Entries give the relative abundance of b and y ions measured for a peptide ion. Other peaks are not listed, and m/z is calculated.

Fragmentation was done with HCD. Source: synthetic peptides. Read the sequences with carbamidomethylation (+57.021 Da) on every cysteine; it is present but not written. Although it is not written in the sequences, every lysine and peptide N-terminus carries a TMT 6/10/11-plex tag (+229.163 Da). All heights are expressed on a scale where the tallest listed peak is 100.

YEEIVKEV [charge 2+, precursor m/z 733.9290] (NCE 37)
1074.624[38%] y7
945.582[37%] y6
863.471[67%] b5
816.539[32%] y5
764.403[85%] b4
703.455[60%] y4
675.389[66%] b7++
651.319[100%] b3
610.868[55%] b6++
604.387[76%] y3
522.276[60%] b2
393.234[51%] b1

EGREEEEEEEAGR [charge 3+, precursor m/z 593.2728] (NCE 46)
1346.591[5%] b9
1217.548[5%] b8
1206.476[15%] y10
1077.433[20%] y9
959.463[4%] b6
948.391[25%] y8
819.348[33%] y7
738.320[21%] b10++
710.303[13%] y12++
690.305[43%] y6
673.799[42%] b9++
609.278[56%] b8++
561.263[50%] y5
544.757[35%] b7++
480.235[21%] b6++
432.220[41%] y4
416.234[23%] b2
415.714[21%] b5++
359.213[32%] b1
351.193[4%] b4++
303.178[91%] y3
286.671[27%] b3++
232.140[28%] y2
175.119[100%] y1

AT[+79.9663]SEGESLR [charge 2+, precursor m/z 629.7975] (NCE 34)
971.392[4%] b7
884.360[14%] b6
777.374[100%] y7
755.317[5%] b5
698.296[14%] b4
690.342[11%] y6
569.253[3%] b3
561.299[55%] y5
504.278[4%] y4
482.221[31%] b2
375.235[57%] y3
301.207[34%] b1
288.203[10%] y2
175.119[77%] y1

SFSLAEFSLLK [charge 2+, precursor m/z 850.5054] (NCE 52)
1011.535[1%] b7
864.466[12%] b6
735.424[19%] b5
689.476[2%] y4
664.387[25%] b4
602.444[2%] y3
551.303[64%] b3
489.360[9%] y2
464.271[39%] b2
376.276[28%] y1
317.202[100%] b1

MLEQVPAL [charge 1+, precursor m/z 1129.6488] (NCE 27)
998.554[4%] b7
927.517[1%] b6
830.464[100%] b5
731.396[41%] b4
603.337[10%] b3
474.295[5%] b2
361.211[4%] b1
300.192[3%] y3

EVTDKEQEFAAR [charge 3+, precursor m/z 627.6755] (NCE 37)
853.954[44%] b11++
850.405[10%] y7
818.435[44%] b10++
782.917[49%] b9++
761.907[34%] y11++
721.363[22%] y6
712.373[20%] y10++
709.382[100%] b8++
674.356[61%] b4
661.849[10%] y9++
644.861[37%] b7++
604.335[100%] y8++
593.304[7%] y5
580.832[39%] b6++
559.329[10%] b3
516.310[22%] b5++
464.262[37%] y4
458.281[20%] b2
359.213[39%] b1
317.193[7%] y3
246.156[20%] y2
175.119[83%] y1

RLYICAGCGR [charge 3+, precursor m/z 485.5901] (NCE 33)
956.408[8%] y8
793.344[14%] y7
775.503[6%] b4
680.260[100%] y6
662.419[9%] b3
640.826[19%] b9++
612.315[19%] b8++
532.300[44%] b7++
520.230[98%] y5
503.789[20%] b6++
468.270[37%] b5++
449.193[83%] y4
392.171[12%] y3
388.255[16%] b4++
386.271[5%] b1
340.634[13%] y6++
331.713[26%] b3++
260.618[3%] y5++
250.181[12%] b2++
232.140[11%] y2
196.589[3%] y3++
193.639[21%] b1++
175.119[36%] y1